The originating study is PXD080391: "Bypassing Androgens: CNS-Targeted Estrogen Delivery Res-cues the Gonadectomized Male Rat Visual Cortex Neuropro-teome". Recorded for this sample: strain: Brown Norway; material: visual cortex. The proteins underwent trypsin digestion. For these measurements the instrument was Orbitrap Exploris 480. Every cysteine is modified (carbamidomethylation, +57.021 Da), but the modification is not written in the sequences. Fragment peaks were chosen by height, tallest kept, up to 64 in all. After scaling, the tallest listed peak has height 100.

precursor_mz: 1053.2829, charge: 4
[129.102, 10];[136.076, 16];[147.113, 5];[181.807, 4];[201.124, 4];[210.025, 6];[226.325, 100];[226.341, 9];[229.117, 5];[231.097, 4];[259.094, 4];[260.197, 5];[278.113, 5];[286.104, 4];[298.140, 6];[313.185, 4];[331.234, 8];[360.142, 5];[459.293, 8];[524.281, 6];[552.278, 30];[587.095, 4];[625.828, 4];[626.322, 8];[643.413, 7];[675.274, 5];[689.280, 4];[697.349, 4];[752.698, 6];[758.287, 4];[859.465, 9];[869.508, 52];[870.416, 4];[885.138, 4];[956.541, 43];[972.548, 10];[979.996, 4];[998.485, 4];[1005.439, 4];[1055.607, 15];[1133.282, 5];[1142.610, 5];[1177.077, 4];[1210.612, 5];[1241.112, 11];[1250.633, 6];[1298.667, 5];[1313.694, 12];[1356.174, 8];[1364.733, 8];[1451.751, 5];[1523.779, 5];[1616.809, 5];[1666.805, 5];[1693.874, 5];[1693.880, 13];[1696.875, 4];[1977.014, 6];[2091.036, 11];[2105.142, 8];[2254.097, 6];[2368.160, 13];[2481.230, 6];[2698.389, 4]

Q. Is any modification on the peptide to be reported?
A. None.

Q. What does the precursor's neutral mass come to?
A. 4209.102 Da, which is the difference m/z − 1.00728 multiplied by 4.

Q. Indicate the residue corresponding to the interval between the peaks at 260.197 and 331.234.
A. A gap of 71.037 fits alanine (A), residue mass 71.037.

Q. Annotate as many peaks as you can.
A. 147.113 y1; 260.197 y2; 331.234 y3; 459.293 y4; 643.413 y6; 869.508 y8; 956.541 y9; 1055.607 y10; 1313.694 y12; 1616.809 y15; 552.278 b5; 859.465 b8; 972.548 b9; 1250.633 b11; 625.828 b11++; 1693.880 b15; 1977.014 b18; 2091.036 b19; 2254.097 b20; 2368.160 b21; 2481.230 b22; 1241.112 b22++; 129.102 y1-H2O; 979.996 b18-H2O++; 524.281 a5; 201.124 int(LS); 229.117 int(DL); 231.097 int(TE); 259.094 int(EE); 278.113 int(NY); 298.140 int(PEA); 313.185 int(ALQ); 360.142 int(TEE); 675.274 int(PGENYN); 136.076 imm. Y

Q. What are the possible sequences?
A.
1) LTAHEPPLLYDLSKDPGENYNLLDSTEEVSPEALQALK (prob. 0.99)

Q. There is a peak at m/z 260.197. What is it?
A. m/z 260.197 is due to y2, that is, the last 2 residues (LK), charge 1+.

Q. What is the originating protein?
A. Arylsulfatase A (Arsa, F7FF93), residues 420 to 457.

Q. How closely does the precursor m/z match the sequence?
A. Computed m/z 1053.2824, giving +0.5 ppm error.

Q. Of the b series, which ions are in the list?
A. b5, b8, b9, b11, b15, b18, b19, b20, b21 and b22.